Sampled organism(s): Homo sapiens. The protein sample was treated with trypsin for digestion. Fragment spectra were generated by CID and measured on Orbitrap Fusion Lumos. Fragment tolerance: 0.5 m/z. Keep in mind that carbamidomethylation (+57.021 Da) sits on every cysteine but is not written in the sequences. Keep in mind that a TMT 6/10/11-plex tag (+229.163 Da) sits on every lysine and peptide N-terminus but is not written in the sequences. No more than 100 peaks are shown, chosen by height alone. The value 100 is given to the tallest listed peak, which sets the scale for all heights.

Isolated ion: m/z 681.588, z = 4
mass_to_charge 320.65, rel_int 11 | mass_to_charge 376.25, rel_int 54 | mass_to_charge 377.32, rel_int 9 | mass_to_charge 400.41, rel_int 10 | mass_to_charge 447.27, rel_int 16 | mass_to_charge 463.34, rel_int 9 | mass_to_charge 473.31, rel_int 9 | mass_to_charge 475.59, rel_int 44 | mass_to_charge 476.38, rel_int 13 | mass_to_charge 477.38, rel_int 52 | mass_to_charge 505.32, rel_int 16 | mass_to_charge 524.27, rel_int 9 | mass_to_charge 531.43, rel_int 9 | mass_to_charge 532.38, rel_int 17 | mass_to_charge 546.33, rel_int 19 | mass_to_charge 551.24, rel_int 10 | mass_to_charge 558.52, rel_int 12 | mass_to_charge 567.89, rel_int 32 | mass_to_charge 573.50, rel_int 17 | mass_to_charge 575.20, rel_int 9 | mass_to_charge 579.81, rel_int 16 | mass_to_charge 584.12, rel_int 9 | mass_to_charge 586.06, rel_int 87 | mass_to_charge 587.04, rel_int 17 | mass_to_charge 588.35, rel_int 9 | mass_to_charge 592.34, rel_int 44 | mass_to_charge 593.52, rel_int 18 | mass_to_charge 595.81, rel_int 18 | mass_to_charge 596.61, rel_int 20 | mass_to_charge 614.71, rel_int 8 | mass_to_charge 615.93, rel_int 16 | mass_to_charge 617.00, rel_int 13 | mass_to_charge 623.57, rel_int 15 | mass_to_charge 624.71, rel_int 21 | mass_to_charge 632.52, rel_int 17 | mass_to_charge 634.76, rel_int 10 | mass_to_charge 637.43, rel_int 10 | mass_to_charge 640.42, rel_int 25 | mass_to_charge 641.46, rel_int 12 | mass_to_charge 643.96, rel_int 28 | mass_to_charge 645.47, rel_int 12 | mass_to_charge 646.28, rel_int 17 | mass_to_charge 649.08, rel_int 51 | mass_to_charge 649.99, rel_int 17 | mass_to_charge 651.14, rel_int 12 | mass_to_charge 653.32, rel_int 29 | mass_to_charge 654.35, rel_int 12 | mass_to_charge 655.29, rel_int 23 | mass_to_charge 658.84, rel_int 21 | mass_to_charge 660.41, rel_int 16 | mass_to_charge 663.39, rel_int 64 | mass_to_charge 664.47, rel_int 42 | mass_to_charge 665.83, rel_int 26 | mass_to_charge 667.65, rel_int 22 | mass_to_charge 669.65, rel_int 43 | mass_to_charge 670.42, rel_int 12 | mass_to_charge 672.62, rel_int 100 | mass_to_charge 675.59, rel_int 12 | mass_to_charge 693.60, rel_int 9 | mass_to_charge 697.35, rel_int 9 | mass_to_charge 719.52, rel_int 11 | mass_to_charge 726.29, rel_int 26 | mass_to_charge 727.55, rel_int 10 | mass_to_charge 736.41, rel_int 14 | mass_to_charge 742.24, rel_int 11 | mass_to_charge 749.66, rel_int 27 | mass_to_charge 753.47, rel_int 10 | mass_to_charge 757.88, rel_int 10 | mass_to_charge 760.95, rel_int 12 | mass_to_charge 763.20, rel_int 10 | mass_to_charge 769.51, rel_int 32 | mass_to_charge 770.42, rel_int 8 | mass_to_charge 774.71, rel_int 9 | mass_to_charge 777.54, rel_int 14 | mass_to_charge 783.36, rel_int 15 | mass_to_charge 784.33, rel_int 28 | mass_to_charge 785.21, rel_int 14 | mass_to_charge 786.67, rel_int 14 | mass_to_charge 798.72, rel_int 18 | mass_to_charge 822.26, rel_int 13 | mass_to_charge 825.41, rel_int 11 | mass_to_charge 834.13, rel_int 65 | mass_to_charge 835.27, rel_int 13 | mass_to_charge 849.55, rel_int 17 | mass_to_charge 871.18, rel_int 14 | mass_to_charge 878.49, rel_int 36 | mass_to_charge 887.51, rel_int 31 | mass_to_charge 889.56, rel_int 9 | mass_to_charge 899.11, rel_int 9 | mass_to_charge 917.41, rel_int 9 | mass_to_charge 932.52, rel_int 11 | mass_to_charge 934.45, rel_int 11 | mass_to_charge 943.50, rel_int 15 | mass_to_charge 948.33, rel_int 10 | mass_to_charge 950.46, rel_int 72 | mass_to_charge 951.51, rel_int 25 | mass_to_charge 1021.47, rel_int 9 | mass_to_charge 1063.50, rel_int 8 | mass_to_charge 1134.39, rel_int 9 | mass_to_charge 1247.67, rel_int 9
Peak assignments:
m/z 376.25: y1
m/z 377.32: y1 M+1
m/z 477.38: y2
m/z 524.27: b2
m/z 640.42: y3
m/z 641.46: y3 M+1
m/z 643.96: y9 2+
m/z 669.65: b9 2+
m/z 693.60: y10 2+
m/z 719.52: b10 2+
m/z 736.41: b4
m/z 753.47: y4
m/z 834.13: b12 2+
m/z 849.55: b5
m/z 887.51: y13 2+
m/z 932.52: b6-H2O
m/z 950.46: b6
m/z 951.51: b6 M+1
Call: YMPDLTPQYVDDMDGLYTK
Confidence: near certain
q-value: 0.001; Species: Homo sapiens; Observed mass: 2722.323 Da; Residues the ladder does not order: Y1-M2, P3-D4, P7-Y9, M13-G15